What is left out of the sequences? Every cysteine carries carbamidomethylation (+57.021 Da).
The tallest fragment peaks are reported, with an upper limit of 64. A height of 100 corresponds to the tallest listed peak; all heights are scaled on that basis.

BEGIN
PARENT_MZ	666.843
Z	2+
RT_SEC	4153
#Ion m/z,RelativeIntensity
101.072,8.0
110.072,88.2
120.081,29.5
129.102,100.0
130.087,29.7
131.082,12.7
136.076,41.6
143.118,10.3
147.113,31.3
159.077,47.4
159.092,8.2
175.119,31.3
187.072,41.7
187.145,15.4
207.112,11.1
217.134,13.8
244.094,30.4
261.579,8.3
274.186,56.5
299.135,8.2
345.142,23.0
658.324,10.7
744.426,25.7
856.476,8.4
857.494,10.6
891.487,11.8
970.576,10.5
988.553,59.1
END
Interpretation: DAGTPFAEAAAIAK (90%)
Mods: none
Matched intensity: 55%
Backbone bonds with an ion: 6 of 13
Observed mass: 1331.671 Da
Order taken from the database: D1-A2, A7-A13
Peak annotations: 120.081 (F immonium); 129.102 (y1-H2O); 130.087 (y1-NH3); 147.113 (y1); 159.077 (a2); 187.072 (b2); 244.094 (b3); 345.142 (b4); 744.426 (y8); 891.487 (y9); 988.553 (y10)

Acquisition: Sample organism: Microbacterium sp. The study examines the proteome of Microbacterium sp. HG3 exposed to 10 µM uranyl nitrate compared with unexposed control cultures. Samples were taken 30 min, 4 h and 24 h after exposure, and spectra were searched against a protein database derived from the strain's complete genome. The sample: strain: HG3. The protease used was trypsin. Measured on Q Exactive HF.